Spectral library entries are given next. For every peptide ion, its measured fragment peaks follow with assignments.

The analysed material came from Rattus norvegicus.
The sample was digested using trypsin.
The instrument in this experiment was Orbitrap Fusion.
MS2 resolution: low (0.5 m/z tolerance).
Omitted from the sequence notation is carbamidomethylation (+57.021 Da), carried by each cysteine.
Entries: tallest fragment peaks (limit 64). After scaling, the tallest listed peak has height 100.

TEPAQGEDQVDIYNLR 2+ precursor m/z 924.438
129.1 / 11%
130.1 / 9%
136.1 / 12% Imm-Y
140.2 / 9%
141.1 / 50%
147.1 / 8%
168.0 / 7%
169.1 / 56%
170.1 / 9%
175.2 / 26% y1
186.1 / 28%
200.1 / 14%
203.1 / 32% a2
226.1 / 8%
231.1 / 29% b2
244.1 / 9%
257.0 / 9%
269.1 / 12%
270.1 / 9%
271.2 / 9% y2-NH3
288.2 / 14% y2
297.2 / 61%
298.1 / 17%
310.2 / 8% b3-H2O
328.1 / 9% b3
385.3 / 10% y3-NH3
395.2 / 10%
402.3 / 22% y3
412.3 / 12%
413.2 / 10%
430.2 / 11%
455.2 / 8%
466.3 / 8%
483.2 / 14%
548.3 / 8% y4-NH3
565.3 / 49% y4
566.4 / 13%
581.4 / 10%
598.3 / 15%
615.2 / 8%
678.4 / 82% y5
679.5 / 32% y5 M+1
716.6 / 22% y12-H2O(2+)
726.4 / 8%
793.5 / 66% y6
794.5 / 34% y6 M+1
808.4 / 8%
809.5 / 25% y14(2+)
892.5 / 32% y7
893.6 / 20% y7 M+1
1002.6 / 7% y8-H2O
1003.5 / 21% y8-NH3
1004.5 / 9% y8-NH3 M+1
1020.5 / 51% y8
1021.5 / 23% y8 M+1
1022.6 / 10%
1135.6 / 47% y9
1136.6 / 26% y9 M+1
1137.6 / 7%
1264.7 / 19% y10
1265.6 / 12%
1321.7 / 100% y11
1322.7 / 56% y11 M+1
1323.7 / 15%
Estimated probability: 0.99

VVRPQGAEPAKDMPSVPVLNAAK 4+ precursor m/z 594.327
129.1 / 54% y1-H2O
130.2 / 25%
136.0 / 54%
147.0 / 35% y1
153.0 / 16%
167.0 / 13%
169.1 / 76%
171.2 / 23% a2
185.2 / 16%
197.1 / 36%
199.2 / 13% b2
200.2 / 20% y2-H2O
207.1 / 15%
218.1 / 23% y2
229.0 / 15%
247.1 / 20%
257.0 / 14%
289.2 / 20% y3
297.1 / 19%
298.3 / 13%
299.1 / 20%
300.1 / 15%
310.2 / 14%
327.2 / 14% a3
354.4 / 18%
355.2 / 55% b3
356.6 / 100%
357.4 / 52%
370.1 / 19%
401.1 / 15%
403.2 / 34% y4
412.3 / 18%
424.2 / 20%
467.4 / 17%
481.3 / 13% y14(3+)
495.3 / 27%
516.4 / 94% y5
517.4 / 13% y5 M+1
566.3 / 15%
615.5 / 38% y6
616.3 / 25%
625.0 / 63% b12(2+)
636.4 / 16%
637.4 / 26% b6
638.9 / 17%
652.0 / 13%
680.6 / 13%
690.5 / 30% b13(2+) or b7-H2O
708.5 / 34% b7
709.4 / 21%
712.4 / 97% y7
713.4 / 42% y7 M+1
736.3 / 12%
744.4 / 16%
773.6 / 14% b15-H2O(2+)
809.5 / 26% a8
837.5 / 83% b8
838.5 / 39% b8 M+1
977.5 / 22%
1005.6 / 43% b10
1006.5 / 15% b10 M+1
1022.6 / 31%
1023.7 / 25%
1248.7 / 18% b12
Estimated probability: 0.99

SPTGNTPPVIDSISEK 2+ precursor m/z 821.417
129.1 / 14% y1-H2O
130.1 / 17% y1-NH3
136.0 / 22%
147.1 / 14% y1
157.0 / 32% a2
175.1 / 52%
185.0 / 28% b2
198.1 / 10%
199.2 / 11%
207.0 / 13%
223.1 / 10%
224.3 / 11%
227.1 / 13%
235.1 / 27%
242.1 / 11%
250.1 / 9%
258.1 / 12% a3 or y2-H2O
273.1 / 10%
286.2 / 16% b3
289.9 / 13%
303.2 / 9%
315.1 / 10% a4
325.2 / 11% b4-H2O
327.2 / 16%
337.0 / 11%
339.2 / 9%
363.1 / 22% y3
370.1 / 54%
407.5 / 9%
439.1 / 11% b5-H2O
457.2 / 29% b5
494.2 / 19%
497.6 / 12%
511.0 / 9%
513.1 / 15%
522.4 / 30%
533.3 / 9%
540.3 / 9% b6-H2O
543.0 / 11% y10(2+)
545.4 / 20%
563.2 / 14% y5
564.2 / 10%
590.4 / 10%
609.2 / 12%
634.2 / 18%
660.2 / 10% y6-H2O
665.9 / 12%
678.3 / 14% y6
686.8 / 9%
704.3 / 9%
712.2 / 11%
727.6 / 12%
733.3 / 10%
734.2 / 12% b8-H2O
791.4 / 16% y7
803.3 / 16%
896.4 / 32%
987.6 / 26% y9
1009.5 / 12%
1010.5 / 9%
1084.6 / 100% y10
1085.8 / 36% y10 M+1
1185.7 / 15% y11
1339.6 / 11% y13-NH3
Estimated probability: 0.99

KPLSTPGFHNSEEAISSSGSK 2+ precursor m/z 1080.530
129.1 / 44% y1-H2O
147.2 / 31% y1
199.2 / 18%
211.1 / 18%
216.1 / 20% y2-H2O
226.1 / 32% b2
270.0 / 18%
291.1 / 30% y3
298.1 / 24%
304.3 / 22%
321.2 / 85% b3-H2O
322.2 / 18%
339.3 / 57% b3
363.1 / 21%
378.1 / 57% y4
381.2 / 18%
397.1 / 20%
399.2 / 24%
408.3 / 19% b4-H2O
409.7 / 18%
426.2 / 25% b4
465.2 / 46% y5
492.3 / 30%
509.3 / 20% b5-H2O
527.3 / 48% b5
534.2 / 28% y6-H2O
536.6 / 20%
552.3 / 100% y6
553.3 / 34% y6 M+1
588.1 / 20%
665.6 / 23%
666.5 / 19%
704.2 / 24%
707.3 / 22%
712.6 / 26%
713.7 / 27%
736.4 / 30% y8
741.3 / 45%
748.4 / 43% b14(2+)
749.3 / 44%
769.1 / 27% y15(2+)
782.7 / 30%
817.7 / 43% y16(2+)
828.5 / 23% b8
881.6 / 24%
902.5 / 21% y18-H2O(2+)
912.3 / 18%
941.2 / 34%
959.5 / 21%
965.6 / 19% b9
969.4 / 35%
1016.5 / 34% y20(2+)
1017.4 / 25%
1028.5 / 18%
1045.5 / 29%
1055.2 / 24%
1059.4 / 24%
1062.7 / 43%
1064.3 / 21%
1134.6 / 21%
1183.5 / 19%
1195.6 / 30% y12
1332.5 / 21% y13
1333.5 / 20% y13 M+1
Estimated probability: 0.99